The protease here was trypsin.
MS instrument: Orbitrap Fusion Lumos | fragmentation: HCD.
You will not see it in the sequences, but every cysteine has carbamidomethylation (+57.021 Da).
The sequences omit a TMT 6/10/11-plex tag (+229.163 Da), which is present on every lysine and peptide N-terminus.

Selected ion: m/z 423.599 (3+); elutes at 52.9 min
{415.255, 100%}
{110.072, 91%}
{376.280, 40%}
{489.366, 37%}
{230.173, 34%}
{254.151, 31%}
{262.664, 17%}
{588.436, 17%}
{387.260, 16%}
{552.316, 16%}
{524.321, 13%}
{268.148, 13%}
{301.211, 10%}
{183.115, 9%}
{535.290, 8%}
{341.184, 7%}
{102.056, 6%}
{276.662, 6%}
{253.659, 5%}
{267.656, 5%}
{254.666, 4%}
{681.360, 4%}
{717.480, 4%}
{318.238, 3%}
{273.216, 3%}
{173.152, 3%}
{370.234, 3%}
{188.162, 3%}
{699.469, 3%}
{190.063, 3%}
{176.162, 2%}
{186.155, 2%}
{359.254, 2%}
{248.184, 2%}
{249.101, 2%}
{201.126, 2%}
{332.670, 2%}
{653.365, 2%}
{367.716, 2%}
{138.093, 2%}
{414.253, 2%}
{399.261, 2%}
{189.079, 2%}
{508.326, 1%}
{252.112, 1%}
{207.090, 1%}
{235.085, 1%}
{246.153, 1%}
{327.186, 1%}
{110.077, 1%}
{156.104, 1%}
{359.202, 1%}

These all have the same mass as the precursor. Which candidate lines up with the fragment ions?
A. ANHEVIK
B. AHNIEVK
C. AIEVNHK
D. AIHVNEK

Answer: A, ANHEVIK.

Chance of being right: 99%
Peak identities:
m/z 102.056: immonium E
m/z 110.072: immonium H
m/z 230.173: whole tag
m/z 252.112: int(NH)
m/z 267.656: b3-H2O²⁺
m/z 268.148: b3-NH3²⁺
m/z 273.216: a1
m/z 276.662: b3²⁺
m/z 301.211: b1
m/z 332.670: b4-NH3²⁺
m/z 341.184: b4²⁺
m/z 359.254: y1-NH3
m/z 376.280: y1
m/z 387.260: a2
m/z 415.255: b2
m/z 489.366: y2
m/z 524.321: a3
m/z 535.290: b3-NH3
m/z 552.316: b3
m/z 588.436: y3
m/z 653.365: a4
m/z 681.360: b4
m/z 699.469: y4-H2O
m/z 717.480: y4